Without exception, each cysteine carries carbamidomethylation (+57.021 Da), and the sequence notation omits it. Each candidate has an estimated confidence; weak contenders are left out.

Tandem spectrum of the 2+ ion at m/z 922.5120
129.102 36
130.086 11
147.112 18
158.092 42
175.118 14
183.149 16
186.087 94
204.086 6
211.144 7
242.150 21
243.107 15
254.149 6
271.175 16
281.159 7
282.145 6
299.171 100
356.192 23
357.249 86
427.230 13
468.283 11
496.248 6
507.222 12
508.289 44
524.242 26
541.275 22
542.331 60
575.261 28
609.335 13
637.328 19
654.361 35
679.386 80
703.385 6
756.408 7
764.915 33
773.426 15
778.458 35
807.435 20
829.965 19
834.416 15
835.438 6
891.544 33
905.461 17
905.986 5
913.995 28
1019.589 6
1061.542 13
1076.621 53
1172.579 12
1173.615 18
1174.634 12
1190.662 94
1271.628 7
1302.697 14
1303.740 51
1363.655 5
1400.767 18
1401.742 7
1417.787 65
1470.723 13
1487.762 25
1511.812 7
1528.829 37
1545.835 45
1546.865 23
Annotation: 129.10 (y1-H2O) | 130.09 (y1-NH3) | 147.11 (y1) | 158.09 (a2) | 183.15 (internal PI-CO) | 186.09 (b2) | 211.14 (internal PI) | 242.15 (internal IQ) | 243.11 (internal QN) | 271.18 (a3) | 281.16 (b3-H2O) | 282.15 (b3-NH3) | 299.17 (b3) | 356.19 (internal IQN) | 357.25 (y3) | 427.23 (b4) | 468.28 (y4-NH3) | 524.24 (b5-NH3) | 541.28 (b5) | 542.33 (y5) | 637.33 (b6-NH3) | 654.36 (b6) | 679.39 (y6) | 764.92 (y14-NH3 2+) | 773.43 (y14 2+) | 778.46 (y7) | 829.97 (y15 2+) | 891.54 (y8) | 914.00 (p-NH3 2+) | 1019.59 (y9) | 1076.62 (y10) | 1173.62 (y11-NH3) | 1190.66 (y11) | 1302.70 (b12) | 1303.74 (y12) | 1400.77 (y13-NH3) | 1417.79 (y13) | 1470.72 (b14-NH3) | 1487.76 (b14) | 1528.83 (y14-NH3) | 1545.84 (y14)
Candidate: NAIQNLNGQLVHGQPIK
Confidence: 99%
Chemical formula: C80H134N26O24
Mass error: +1.6 ppm

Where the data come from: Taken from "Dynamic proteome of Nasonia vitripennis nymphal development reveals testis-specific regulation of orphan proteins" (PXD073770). The origin of the sample is Nasonia vitripennis. The proteins were cleaved with trypsin. What were the spectra measured on? Q Exactive HF.